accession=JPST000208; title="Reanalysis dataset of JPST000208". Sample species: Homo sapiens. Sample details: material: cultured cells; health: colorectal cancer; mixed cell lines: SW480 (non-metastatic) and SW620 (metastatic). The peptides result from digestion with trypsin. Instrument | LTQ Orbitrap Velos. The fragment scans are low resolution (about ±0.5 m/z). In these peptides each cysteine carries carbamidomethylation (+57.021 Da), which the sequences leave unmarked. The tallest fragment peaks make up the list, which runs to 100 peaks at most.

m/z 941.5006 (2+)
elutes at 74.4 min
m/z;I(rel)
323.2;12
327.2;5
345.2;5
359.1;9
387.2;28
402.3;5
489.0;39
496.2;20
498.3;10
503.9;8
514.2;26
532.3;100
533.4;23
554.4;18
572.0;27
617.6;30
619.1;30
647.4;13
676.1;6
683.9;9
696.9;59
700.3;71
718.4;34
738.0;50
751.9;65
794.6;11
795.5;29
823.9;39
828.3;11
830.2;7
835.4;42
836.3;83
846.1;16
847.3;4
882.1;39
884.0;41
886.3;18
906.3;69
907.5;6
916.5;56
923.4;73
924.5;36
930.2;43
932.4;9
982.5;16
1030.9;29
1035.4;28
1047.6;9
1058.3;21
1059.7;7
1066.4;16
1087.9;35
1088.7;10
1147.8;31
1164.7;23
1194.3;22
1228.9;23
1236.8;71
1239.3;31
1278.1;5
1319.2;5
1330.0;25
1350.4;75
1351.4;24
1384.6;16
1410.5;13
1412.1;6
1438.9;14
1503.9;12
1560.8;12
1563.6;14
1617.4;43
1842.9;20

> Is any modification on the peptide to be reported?
Modifications to report: none.

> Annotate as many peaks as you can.
y3-NH3 345.2
b3 359.1
y5-H2O 514.2
y5 532.3
y5 iso1 533.4
b5 619.1
y6 647.4
b11^2 676.1
b6-H2O 700.3
b6 718.4
y7 794.6
b7-NH3 830.2
prec-H2O^2 932.4
y9 1035.4
y10 1164.7
b11 1350.4
b11 iso1 1351.4
y12 1410.5

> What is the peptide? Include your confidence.
ETQIFVEKLFDAVNTK
Probability correct: 90%

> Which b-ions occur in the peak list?
b3, b5, b6 and b11.

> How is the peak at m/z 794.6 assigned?
Identity of m/z 794.6: y7 - the last 7 residues (FDAVNTK), charge 1+.

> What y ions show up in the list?
y5, y6, y7, y9, y10 and y12.